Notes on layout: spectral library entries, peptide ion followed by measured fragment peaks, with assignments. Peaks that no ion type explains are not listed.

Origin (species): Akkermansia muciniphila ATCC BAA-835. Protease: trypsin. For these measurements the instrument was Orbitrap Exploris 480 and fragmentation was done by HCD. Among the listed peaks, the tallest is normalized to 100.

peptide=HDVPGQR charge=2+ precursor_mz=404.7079
101.07 ... 11% [imm. Q]
110.07 ... 100% [imm. H]
129.11 ... 8% [imm. R]
158.09 ... 13% [y1-NH3]
175.12 ... 74% [y1]
235.09 ... 6% [b2-H2O]
253.09 ... 58% [b2]
334.15 ... 20% [b3-H2O]
352.16 ... 19% [b3]
439.24 ... 6% [y4-H2O]
440.23 ... 12% [y4-NH3]
457.25 ... 95% [y4]
556.32 ... 74% [y5]
671.35 ... 81% [y6]
ID confidence: very strong, 98%

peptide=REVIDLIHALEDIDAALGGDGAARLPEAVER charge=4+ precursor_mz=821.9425
102.05 ... 23% [imm. E]
110.07 ... 81% [imm. H]
175.12 ... 16% [y1]
474.27 ... 11% [y4]
488.78 ... 92% [b8 2+]
524.30 ... 100% [b9 2+]
580.84 ... 32% [b10 2+]
584.83 ... 55% [y11 2+]
613.33 ... 31% [b5]
645.37 ... 27% [b11 2+]
699.36 ... 24% [y14 2+]
702.88 ... 69% [b12 2+]
726.41 ... 30% [b6]
755.90 ... 26% [y15 2+]
759.42 ... 20% [b13 2+]
791.43 ... 25% [y16 2+]
816.09 ... 31% [y24 3+]
816.42 ... 55% [y24 3+ 13C]
816.94 ... 21% [b14 2+]
817.44 ... 46% [prec-H2O 4+]
817.69 ... 17% [prec-H2O 4+ 13C]
826.94 ... 55% [y17 2+]
839.50 ... 87% [b7]
852.45 ... 20% [b15 2+]
884.46 ... 63% [y18 2+]
887.97 ... 18% [b16 2+]
891.47 ... 9% [y26 3+]
940.99 ... 30% [y19 2+]
998.51 ... 51% [y20 2+]
1029.59 ... 25% [b9-H2O]
1030.58 ... 17% [b9-NH3]
1063.03 ... 59% [y21 2+]
1119.58 ... 66% [y22 2+]
1155.10 ... 49% [y23 2+]
1223.62 ... 11% [y24 2+]
ID confidence: strong, 90%